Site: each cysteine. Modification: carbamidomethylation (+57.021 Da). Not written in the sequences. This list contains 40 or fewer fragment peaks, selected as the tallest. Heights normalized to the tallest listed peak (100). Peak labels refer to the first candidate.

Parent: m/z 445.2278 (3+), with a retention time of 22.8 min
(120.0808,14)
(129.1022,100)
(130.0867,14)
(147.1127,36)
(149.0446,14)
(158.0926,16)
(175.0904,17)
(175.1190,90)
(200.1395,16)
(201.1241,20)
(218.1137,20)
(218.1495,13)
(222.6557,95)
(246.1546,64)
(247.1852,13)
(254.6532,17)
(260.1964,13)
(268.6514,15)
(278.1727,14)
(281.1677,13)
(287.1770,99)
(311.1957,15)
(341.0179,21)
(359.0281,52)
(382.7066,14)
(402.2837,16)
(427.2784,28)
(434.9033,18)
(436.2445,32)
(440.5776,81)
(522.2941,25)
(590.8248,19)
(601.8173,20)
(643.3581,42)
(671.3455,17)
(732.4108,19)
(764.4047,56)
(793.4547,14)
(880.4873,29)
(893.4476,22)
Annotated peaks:
175.1190,y1
402.2837,y3
793.4547,y6
880.4873,y7
601.8173,y11 2+
158.0926,y1-NH3
175.0904,a2
Peptide: MAGGHSYLDKVR - highly likely, 85%
Chemical formula: C57H92N18O17S
Mass error: +0.5 ppm
Intensity explained: 16%
Backbone bonds with an ion: 5 of 11
Source protein: Family 4 glycosyl hydrolase, alpha-galactosidase/6-phospho-beta-glucosidase (Ferpe_1714, H9UE27)
Observed mass: 1332.662 Da
Specificity: one end was not made by the enzyme
Stretches of unproven order: A2-H5, Y7-D9, K10-V11

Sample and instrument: The sample was obtained from Fervidobacterium pennivorans DSM 9078. Conditions of this sample: strain: DSM 9078; genome: CP003260. Cleaved with trypsin. The mass spectrometer was Orbitrap Exploris 480.